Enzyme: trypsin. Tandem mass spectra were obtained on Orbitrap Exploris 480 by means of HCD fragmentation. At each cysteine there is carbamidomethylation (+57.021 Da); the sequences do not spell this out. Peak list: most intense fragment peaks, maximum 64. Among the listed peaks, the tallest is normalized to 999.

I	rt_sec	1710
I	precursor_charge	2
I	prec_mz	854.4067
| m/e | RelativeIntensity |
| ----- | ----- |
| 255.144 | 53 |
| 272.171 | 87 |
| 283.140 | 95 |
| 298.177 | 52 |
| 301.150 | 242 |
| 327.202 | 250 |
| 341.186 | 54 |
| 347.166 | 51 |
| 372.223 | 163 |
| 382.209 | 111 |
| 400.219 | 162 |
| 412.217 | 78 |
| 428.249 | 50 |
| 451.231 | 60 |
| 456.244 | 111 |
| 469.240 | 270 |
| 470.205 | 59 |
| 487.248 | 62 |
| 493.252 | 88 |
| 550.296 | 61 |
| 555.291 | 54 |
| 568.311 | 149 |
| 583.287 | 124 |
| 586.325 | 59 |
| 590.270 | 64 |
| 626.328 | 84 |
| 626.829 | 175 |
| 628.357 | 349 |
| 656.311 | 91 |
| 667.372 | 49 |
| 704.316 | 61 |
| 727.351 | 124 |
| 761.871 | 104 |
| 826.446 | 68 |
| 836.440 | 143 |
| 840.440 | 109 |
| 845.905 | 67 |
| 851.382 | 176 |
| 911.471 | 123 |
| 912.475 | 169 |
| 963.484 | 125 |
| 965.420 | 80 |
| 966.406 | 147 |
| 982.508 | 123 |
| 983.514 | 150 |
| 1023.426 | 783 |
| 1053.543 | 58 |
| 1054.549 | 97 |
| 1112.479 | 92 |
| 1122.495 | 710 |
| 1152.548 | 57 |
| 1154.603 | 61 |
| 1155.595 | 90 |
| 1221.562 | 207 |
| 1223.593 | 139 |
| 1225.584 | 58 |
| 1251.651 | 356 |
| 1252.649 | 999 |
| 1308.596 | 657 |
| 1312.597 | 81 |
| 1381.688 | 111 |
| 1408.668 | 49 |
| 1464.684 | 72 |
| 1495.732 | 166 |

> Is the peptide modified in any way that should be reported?
None to report.

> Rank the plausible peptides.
{"TAAGVSVVGDFNGWDGR": "99%"}

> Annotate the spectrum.
b4-H2O 283.140, b4 301.150, y3 347.166, a5 372.223, b5-H2O 382.209, b5 400.219, b6-H2O 469.240, b6 487.248, b7-H2O 568.311, y5 590.270, b8-H2O 667.372, y6 704.316, y7 851.382, y8 966.406, y9 1023.426, y10 1122.495, y11 1221.562, y12 1308.596, y14 1464.684